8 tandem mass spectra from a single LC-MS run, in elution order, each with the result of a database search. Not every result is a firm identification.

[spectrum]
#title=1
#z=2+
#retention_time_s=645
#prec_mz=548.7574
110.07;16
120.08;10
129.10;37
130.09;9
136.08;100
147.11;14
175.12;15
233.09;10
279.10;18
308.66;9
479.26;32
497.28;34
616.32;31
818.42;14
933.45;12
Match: YDTTHGQFK [very likely]
Peak annotations: 136.08: Y immonium | 129.10: y1-18 | 479.26: y4 | 616.32: y5 | 279.10: b2 | 110.07: H immonium | 818.42: y7 | 147.11: y1 | 933.45: y8 | 120.08: F immonium | 308.66: y5(2+) | 130.09: y1-17

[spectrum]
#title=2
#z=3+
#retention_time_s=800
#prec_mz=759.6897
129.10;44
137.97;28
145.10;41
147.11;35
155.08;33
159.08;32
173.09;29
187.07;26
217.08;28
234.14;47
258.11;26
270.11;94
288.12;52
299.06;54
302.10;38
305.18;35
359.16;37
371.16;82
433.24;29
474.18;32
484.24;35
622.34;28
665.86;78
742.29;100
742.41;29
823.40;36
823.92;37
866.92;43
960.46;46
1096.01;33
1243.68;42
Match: ATDADASAEDSPNSTRGVVGAASK [near certain]
Peak annotations: 270.11: b3-18 | 665.86: y14(2+) | 288.12: b3 | 234.14: y2 | 129.10: y1-18 | 866.92: y18(2+) | 1243.68: y13 | 145.10: a2 | 302.10: int DAD | 359.16: b4 | 823.40: y17(2+) | 305.18: y3 | 147.11: y1 | 155.08: b2-18 | 474.18: b5 | 159.08: int AS | 173.09: b2 | 433.24: y5 | 622.34: y13(2+) | 217.08: int TD | 258.11: int ADA | 187.07: int DA

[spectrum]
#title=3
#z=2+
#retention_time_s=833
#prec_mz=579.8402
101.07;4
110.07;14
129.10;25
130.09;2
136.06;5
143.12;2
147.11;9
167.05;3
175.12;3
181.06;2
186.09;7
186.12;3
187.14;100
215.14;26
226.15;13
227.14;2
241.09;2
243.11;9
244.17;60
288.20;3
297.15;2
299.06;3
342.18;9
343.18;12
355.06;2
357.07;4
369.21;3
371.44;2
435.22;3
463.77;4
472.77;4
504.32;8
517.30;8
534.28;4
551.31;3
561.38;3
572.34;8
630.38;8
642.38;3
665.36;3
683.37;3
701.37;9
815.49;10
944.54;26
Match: TIEGKLSSVPK [very likely]
Peak annotations: 187.14: a2 | 244.17: y2 | 215.14: b2 | 944.54: y9 | 129.10: y1-18 | 226.15: y2-18 | 815.49: y8 | 147.11: y1 | 630.38: y6 | 517.30: y5 | 463.77: y9-18(2+) | 472.77: y9(2+) | 186.12: int GK | 642.38: b6 | 227.14: y2-17 | 130.09: y1-17

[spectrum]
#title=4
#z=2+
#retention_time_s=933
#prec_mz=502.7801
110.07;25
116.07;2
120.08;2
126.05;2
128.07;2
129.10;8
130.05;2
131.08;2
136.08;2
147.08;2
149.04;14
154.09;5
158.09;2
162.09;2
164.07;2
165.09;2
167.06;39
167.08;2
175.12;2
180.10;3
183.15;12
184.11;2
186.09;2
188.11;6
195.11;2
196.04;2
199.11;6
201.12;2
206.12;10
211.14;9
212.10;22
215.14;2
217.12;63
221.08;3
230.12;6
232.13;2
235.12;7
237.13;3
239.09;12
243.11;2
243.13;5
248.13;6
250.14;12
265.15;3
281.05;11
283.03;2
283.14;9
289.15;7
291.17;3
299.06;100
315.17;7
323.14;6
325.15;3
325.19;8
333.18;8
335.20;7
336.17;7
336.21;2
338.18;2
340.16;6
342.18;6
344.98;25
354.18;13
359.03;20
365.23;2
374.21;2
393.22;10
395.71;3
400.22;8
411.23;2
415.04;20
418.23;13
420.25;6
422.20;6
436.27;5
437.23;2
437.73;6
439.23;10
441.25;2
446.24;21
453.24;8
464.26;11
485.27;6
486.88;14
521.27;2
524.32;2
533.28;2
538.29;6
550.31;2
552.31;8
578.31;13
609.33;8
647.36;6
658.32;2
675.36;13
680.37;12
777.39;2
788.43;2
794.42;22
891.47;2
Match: LPAGNYTLR [long shot]
Peak annotations: 794.42: y7 | 446.24: y8(2+) | 183.15: a2 | 211.14: b2 | 453.24: b5 | 552.31: y4 | 437.73: y8-17(2+) | 158.09: y1-17 | 136.08: Y immonium | 175.12: y1 | 891.47: y8 | 777.39: y7-17 | 437.23: y8-18(2+)

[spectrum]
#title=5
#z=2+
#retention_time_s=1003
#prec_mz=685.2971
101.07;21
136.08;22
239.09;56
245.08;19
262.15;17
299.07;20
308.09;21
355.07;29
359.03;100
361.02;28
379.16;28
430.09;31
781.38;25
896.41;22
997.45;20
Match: DEQTDYLNESR [near certain]
Peak annotations: 781.38: y6 | 896.41: y7 | 136.08: Y immonium | 101.07: Q immonium | 997.45: y8 | 245.08: b2 | 262.15: y2

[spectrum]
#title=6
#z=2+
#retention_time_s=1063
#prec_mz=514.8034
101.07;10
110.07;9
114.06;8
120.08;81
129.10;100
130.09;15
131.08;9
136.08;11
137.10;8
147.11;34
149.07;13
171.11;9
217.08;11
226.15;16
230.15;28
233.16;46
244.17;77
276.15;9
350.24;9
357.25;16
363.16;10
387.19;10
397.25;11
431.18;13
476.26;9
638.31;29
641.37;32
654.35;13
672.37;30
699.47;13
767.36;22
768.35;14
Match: [Acetyl]-ASETKILPK [very likely]
Peak annotations: 129.10: y1-18 | 244.17: y2 | 147.11: y1 | 672.37: b6 | 226.15: y2-18 | 357.25: y3 | 130.09: y1-17 | 654.35: b6-18 | 431.18: b4 | 699.47: y6 | 350.24: y6(2+) | 114.06: b1

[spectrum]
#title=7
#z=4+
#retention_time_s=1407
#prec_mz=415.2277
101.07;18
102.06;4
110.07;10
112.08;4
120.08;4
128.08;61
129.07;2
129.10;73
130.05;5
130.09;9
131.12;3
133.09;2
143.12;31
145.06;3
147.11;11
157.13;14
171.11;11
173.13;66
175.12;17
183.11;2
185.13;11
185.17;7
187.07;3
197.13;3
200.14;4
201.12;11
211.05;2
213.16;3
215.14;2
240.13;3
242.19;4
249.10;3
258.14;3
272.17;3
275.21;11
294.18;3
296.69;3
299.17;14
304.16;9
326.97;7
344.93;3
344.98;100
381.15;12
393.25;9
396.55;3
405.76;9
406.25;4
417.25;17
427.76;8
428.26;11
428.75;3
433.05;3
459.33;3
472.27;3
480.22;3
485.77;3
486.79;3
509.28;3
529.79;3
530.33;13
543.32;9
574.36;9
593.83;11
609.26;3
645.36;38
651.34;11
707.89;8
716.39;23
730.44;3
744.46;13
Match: [Acetyl]-SHNVEKITDAKVFK [very likely]
Peak annotations: 129.10: y1-18 | 381.15: b3 | 147.11: y1 | 110.07: H immonium | 130.09: y1-17 | 393.25: y3 | 130.05: b1 | 120.08: F immonium | 102.06: a1 | 249.10: b2-18 | 296.69: y5(2+) | 480.22: b4 | 609.26: b5 | 294.18: y2 | 197.13: y3(2+)

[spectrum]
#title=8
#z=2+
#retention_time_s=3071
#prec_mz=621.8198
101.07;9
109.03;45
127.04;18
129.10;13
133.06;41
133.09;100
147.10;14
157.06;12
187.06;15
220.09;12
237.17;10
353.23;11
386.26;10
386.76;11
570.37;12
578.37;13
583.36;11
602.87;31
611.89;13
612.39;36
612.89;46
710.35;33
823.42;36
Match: [Gln->pyro-Glu]-QRLEEAIISSN [likely]
Peak annotations: 133.06: y1 | 823.42: b7 | 710.35: b6 | 220.09: y2 | 353.23: a3 | 101.07: Q immonium

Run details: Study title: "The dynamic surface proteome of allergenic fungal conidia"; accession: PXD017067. The sample was digested using trypsin. The instrument was Q Exactive.